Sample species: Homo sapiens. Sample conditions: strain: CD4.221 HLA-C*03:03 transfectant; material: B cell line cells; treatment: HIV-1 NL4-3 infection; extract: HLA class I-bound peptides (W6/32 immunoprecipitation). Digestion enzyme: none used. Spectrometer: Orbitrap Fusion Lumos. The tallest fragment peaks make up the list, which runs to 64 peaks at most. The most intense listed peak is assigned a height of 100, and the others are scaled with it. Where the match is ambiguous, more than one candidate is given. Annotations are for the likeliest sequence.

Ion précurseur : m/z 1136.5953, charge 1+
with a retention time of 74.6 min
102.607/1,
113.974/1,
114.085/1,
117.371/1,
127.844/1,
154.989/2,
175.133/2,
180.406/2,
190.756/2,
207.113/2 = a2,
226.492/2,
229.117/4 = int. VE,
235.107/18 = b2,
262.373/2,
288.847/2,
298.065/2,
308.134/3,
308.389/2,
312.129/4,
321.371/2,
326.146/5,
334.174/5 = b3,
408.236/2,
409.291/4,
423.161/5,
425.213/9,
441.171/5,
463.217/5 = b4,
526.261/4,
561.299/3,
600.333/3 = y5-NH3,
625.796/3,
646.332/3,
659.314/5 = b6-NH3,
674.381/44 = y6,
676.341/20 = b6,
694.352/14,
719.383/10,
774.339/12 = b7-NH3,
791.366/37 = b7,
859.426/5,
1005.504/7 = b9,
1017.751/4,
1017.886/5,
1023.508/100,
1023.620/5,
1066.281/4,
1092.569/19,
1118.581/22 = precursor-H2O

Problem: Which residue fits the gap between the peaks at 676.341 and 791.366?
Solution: The gap comes to 115.025. The residue that fits is aspartate (D), residue mass 115.027.

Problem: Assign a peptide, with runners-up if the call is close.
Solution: YAVEGRDLTL, probability 0.99

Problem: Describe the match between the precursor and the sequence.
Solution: The m/z should be 1136.5946 in theory, so the error is +0.6 ppm.

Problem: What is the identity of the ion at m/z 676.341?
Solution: At m/z 676.341 the ion is b6, which denotes the first 6 residues (YAVEGR), charge 1+.